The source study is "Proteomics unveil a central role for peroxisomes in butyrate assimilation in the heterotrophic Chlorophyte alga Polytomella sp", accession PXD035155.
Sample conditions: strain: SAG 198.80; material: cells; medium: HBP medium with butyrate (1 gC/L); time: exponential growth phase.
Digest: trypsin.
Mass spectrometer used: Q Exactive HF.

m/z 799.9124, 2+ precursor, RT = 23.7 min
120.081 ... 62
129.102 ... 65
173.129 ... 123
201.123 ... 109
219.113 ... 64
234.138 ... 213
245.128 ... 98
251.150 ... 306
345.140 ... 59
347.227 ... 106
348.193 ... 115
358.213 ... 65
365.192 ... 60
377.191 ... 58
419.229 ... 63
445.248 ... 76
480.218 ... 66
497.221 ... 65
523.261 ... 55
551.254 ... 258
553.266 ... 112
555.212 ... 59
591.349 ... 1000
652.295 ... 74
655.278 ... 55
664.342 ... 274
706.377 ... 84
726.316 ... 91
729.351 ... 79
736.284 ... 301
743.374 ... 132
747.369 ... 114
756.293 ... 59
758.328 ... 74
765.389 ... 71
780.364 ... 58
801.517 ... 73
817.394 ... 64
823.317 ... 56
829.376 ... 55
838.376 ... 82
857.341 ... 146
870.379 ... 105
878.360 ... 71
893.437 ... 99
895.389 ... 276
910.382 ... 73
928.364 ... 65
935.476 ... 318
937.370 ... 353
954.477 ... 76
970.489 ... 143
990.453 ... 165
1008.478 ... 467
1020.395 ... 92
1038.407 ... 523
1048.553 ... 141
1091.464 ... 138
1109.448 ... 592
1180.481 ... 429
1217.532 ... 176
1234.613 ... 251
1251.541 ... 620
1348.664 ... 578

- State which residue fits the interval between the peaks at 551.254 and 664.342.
  Taking the difference yields 113.088, in agreement with leucine or isoleucine (L/I), residue mass 113.084.

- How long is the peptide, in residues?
  Number of residues: 14.

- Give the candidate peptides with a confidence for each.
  {"LHNDALTQDPFISK": "almost certain"}

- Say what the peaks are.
  347.227: y3 | 591.349: y5 | 706.377: y6 | 935.476: y8 | 1048.553: y9 | 1234.613: y11 | 1348.664: y12 | 743.374: y13 2+ | 251.150: b2 | 365.192: b3 | 480.218: b4 | 551.254: b5 | 664.342: b6 | 765.389: b7 | 893.437: b8 | 1008.478: b9 | 553.266: b10 2+ | 129.102: y1-H2O | 817.394: y7-NH3 | 747.369: b7-H2O | 990.453: b9-H2O | 523.261: a5 | 173.129: IS-CO internal | 201.123: IS internal | 245.128: PF internal | 345.140: TQD internal | 348.193: FIS internal | 358.213: PFI internal | 120.081: imm. F

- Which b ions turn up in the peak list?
  b2, b3, b4, b5, b6, b7, b8, b9 and b10.

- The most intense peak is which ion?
  m/z 591.349: y5, the last 5 residues (PFISK), charge 1+.

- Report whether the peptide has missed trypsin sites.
  Count: 0.

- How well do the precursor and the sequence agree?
  The expected m/z is 799.9123, making the error +0.1 ppm.